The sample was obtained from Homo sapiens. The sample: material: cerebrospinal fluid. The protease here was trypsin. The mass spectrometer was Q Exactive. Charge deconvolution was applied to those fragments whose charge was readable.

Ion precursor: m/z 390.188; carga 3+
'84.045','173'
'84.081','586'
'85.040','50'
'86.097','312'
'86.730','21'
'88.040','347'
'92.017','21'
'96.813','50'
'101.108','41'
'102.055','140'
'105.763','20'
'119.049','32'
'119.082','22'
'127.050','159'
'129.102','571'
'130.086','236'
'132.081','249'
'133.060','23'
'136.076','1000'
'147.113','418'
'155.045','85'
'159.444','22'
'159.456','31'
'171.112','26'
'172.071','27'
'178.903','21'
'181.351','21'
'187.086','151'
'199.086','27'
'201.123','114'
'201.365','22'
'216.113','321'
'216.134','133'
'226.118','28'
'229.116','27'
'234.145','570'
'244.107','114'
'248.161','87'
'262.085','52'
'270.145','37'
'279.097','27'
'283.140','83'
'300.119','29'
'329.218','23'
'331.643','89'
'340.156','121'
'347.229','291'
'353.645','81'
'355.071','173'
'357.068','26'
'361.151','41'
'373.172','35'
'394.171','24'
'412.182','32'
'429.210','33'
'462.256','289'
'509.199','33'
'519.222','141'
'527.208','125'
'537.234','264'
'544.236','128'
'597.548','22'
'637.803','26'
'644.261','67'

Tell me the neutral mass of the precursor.
1167.542 Da, calculated as (m/z − 1.00728) × 3.

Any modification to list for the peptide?
Negative.

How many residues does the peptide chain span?
The peptide has 10 residues.

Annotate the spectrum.
147.113 → y1
234.145 → y2
347.229 → y3
462.256 → y4
172.071 → b2
429.210 → b4
544.236 → b5
129.102 → y1-H2O
130.086 → y1-NH3
216.134 → y2-H2O
329.218 → y3-H2O
155.045 → b2-NH3
283.140 → b3-NH3
412.182 → b4-NH3
527.208 → b5-NH3
201.123 → int LS
229.116 → int DL
279.097 → int DY
373.172 → int KED
84.045 → imm E-H2O
84.081 → imm K-NH3
86.097 → imm L/I
88.040 → imm D
101.108 → imm K
102.055 → imm E
136.076 → imm Y

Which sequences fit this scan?
GNKEDYDLSK
Confidence: 0.99

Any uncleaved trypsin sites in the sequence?
Missed after K3; count 1.

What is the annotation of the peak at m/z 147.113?
What appears at m/z 147.113 is y1, namely the last residue (K), charge 1+.